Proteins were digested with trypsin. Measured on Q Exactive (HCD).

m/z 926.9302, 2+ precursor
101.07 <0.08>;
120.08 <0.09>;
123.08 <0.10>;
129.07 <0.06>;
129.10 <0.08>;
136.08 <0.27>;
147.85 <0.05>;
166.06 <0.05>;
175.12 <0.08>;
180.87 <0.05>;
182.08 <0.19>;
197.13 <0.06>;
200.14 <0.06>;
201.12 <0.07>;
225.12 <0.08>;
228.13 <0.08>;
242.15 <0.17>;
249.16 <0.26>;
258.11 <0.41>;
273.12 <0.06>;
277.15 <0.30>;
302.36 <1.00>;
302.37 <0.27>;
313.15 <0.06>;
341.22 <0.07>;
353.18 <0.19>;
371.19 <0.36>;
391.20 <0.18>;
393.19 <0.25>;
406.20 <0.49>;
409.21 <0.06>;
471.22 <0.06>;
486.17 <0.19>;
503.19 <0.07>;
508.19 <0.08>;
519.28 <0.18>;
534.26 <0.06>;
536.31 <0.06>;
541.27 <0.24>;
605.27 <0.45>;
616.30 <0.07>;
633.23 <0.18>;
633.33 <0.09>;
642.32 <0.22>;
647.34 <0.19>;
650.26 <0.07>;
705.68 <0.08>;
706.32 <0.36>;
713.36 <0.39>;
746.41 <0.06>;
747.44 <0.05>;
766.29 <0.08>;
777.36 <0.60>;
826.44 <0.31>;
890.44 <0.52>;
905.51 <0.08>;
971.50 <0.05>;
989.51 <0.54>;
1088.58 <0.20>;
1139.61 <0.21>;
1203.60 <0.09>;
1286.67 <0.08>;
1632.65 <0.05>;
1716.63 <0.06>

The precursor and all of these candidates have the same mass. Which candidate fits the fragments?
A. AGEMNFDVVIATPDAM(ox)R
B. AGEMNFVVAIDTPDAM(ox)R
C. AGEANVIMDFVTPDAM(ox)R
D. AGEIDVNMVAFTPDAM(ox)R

A
Matched b and y ions per candidate: 13 for A, 9 for B, 6 for C and 7 for D.

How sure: high
Peak identities: 175.12 is y1, 393.19 is y3, 605.27 is y5, 706.32 is y6, 777.36 is y7, 890.44 is y8, 989.51 is y9, 1088.58 is y10, 1203.60 is y11, 129.07 is b2, 258.11 is b3, 503.19 is b5, 650.26 is b6, 541.27 is y5-CH4SO, 642.32 is y6-CH4SO, 713.36 is y7-CH4SO, 826.44 is y8-CH4SO, 971.50 is y9-H2O, 1139.61 is y11-CH4SO, 1286.67 is y12-CH4SO, 486.17 is b5-NH3, 633.23 is b6-NH3, 101.07 is a2, 508.19 is MNFD internal, 120.08 is immonium F